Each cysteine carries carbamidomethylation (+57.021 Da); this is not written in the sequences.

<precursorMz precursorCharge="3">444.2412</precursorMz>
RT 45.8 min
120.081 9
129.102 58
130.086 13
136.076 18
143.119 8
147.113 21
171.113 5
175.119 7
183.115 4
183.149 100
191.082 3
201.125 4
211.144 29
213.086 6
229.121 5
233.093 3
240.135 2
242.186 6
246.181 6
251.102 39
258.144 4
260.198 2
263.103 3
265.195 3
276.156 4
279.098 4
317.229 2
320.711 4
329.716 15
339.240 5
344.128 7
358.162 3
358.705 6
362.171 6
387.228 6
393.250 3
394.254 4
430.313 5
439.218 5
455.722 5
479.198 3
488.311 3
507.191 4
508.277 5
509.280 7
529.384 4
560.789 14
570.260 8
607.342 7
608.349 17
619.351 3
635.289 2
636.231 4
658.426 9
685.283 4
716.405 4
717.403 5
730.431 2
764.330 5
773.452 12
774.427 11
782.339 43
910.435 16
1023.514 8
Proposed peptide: PLPLKPDMYEK
Certainty: almost certain
Monoisotopic mass: 1329.7003 Da
Error: +1.1 ppm
Matched intensity: 60%
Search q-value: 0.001
Precursor neutral mass: 1329.702 Da
Order taken from the database: P1-L2
Annotated peaks:
147.11 y1
276.16 y2
439.22 y3
570.26 y4
685.28 y5
782.34 y6
910.44 y7
455.72 y7++
1023.51 y8
560.79 y9++
211.14 b2
129.10 y1-H2O
130.09 y1-NH3
258.14 y2-H2O
764.33 y6-H2O
183.15 a2
213.09 internal-PD
242.19 internal-LK
339.24 internal-PLK
344.13 internal-PDM
507.19 internal-PDMY
636.23 internal-PDMYE
136.08 Y immonium

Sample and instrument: The sample: organism: Metallosphaera javensis; material: whole cells; treatment: none (host monoculture). The protease used was trypsin. Run on Orbitrap Exploris 480, fragmented with HCD.